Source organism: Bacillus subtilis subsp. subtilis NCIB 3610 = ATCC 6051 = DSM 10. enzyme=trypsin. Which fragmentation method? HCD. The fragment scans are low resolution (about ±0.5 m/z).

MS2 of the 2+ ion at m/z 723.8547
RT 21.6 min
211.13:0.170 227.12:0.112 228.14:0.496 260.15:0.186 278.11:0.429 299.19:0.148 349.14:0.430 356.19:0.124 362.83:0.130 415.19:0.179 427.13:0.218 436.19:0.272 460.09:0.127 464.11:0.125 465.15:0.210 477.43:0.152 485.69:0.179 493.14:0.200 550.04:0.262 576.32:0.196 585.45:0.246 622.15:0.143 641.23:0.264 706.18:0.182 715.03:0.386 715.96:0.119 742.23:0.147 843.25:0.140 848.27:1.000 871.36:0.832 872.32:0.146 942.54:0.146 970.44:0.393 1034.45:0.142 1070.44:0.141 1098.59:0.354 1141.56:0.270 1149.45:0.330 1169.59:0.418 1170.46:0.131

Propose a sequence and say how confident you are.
{"RNGSPETEVQAMK": 0.99}

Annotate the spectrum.
260.15,y(2)-H2O
278.11,y(2)
349.14,y(3)
415.19,b(4)
436.19,b(8)^2
485.69,b(9)^2
576.32,y(5)
585.45,b(11)^2
641.23,b(6)
715.03,p-H2O^2
742.23,b(7)
871.36,b(8)
872.32,b(8) iso1
970.44,b(9)
1098.59,b(10)
1141.56,a(11)
1169.59,b(11)
1170.46,b(11) iso1

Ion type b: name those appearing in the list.
b4, b6, b7, b8, b9, b10 and b11.

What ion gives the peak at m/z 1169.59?
Assignment for m/z 1169.59: b(11), i.e. the first 11 residues (RNGSPETEVQA), charge 1+.